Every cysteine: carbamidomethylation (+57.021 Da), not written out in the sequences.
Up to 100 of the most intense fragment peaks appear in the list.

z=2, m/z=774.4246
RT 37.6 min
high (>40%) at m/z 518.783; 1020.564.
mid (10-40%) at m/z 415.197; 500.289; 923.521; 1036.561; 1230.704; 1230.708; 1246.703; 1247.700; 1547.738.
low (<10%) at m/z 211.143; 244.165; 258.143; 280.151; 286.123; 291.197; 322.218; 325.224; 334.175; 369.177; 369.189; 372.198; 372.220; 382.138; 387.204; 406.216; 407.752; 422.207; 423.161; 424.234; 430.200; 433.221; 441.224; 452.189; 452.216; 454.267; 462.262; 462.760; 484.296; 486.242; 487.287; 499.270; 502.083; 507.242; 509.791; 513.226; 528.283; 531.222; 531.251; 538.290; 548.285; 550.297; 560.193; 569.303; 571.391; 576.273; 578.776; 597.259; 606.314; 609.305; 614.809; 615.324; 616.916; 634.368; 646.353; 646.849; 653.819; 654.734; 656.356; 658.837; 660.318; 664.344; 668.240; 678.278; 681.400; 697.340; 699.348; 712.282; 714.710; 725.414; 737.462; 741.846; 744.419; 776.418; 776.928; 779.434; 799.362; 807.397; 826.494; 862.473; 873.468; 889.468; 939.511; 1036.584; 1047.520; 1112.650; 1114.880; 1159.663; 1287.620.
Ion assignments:
406.22 → y3 +QMK
656.36 → y5 +HI
923.52 → y8 +PAV
462.26 → y8^2+
1020.56 → y9 +P
1230.70 → y11 +PL
415.20 → b4
528.28 → b5 +L
387.20 → a4
500.29 → a5
Match: GM(ox)IPLPPAVHIQMK
Match probability: 90%
Monoisotopic mass: 1546.8364 Da
Share of listed intensity explained: 28%
Observed mass: 1546.835 Da
Order not fixed by the main ion series: G1-I3, P7-V9, H10-I11, Q12-K14

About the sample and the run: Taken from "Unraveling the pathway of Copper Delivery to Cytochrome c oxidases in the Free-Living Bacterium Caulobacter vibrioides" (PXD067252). The sample was taken from Caulobacter vibrioides NA1000. Conditions of this sample: strain: NA1000; material: whole cells. Digested with trypsin. Instrument used: timsTOF Pro.